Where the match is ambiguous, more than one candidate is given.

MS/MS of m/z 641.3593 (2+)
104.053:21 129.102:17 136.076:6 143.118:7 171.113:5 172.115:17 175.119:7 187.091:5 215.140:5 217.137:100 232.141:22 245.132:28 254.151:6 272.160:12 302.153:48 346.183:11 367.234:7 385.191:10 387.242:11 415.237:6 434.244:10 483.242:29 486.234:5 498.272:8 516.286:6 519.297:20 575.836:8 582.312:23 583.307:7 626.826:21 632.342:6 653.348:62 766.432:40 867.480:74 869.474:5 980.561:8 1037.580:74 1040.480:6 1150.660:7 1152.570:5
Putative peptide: MIGLTIAVHNGR
Match confidence: near certain, 99%
Calculated mass: 1280.7023 Da | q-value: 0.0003 | Observed mass: 1280.704 Da | Specificity: one end was not made by the enzyme | Residues the ladder does not order: none
What each peak is: {"M immonium": 104.053, "int(IG-CO)": 143.118, "int(IG)": 171.113, "y1": 175.119, "int(LT)": 215.140, "a2": 217.137, "y2": 232.141, "b2": 245.132, "int(GLT-H2O)": 254.151, "int(GLT)": 272.160, "b3": 302.153, "y3": 346.183, "a4": 387.242, "b4": 415.237, "y8²⁺": 434.244, "y4": 483.242, "b5-H2O": 498.272, "b5": 516.286, "y10²⁺": 519.297, "y11²⁺": 575.836, "y5": 582.312, "y6": 653.348, "y7": 766.432, "y8": 867.480, "y9": 980.561, "y10": 1037.580, "y11": 1150.660}

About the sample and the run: The peptides come from proteins digested with trypsin. Data were collected on Q Exactive.